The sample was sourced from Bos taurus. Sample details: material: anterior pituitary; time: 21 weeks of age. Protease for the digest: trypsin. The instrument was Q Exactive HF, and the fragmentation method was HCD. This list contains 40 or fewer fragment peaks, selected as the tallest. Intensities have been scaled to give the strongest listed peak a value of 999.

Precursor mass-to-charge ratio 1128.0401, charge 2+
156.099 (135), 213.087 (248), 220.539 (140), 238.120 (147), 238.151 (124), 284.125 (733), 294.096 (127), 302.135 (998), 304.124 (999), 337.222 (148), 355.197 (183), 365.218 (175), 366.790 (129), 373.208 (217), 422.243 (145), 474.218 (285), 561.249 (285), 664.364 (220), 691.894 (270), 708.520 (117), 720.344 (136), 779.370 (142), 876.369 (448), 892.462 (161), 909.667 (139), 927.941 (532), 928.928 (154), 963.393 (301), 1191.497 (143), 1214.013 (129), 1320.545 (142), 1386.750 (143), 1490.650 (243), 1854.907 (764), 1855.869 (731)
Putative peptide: ETAVPGPLGIEDISPSMSPDDK
Estimated probability: 90%
PTMs: none
Theoretical neutral mass: 2254.0675 Da
Precursor mass error: -0.8 ppm
Share of listed intensity explained: 52%
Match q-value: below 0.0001
From protein: TP53-binding protein 1 (TP53BP1, E1BDS6)
Position in protein: 1407-1428
Peak assignments:
474.218	y4
561.249	y5
876.369	y8
963.393	y9
1191.497	y11
1320.545	y12
1490.650	y14
1854.907	y18
927.941	y18++
302.135	b3
213.087	b2-H2O
284.125	b3-H2O
365.218	PGPL internal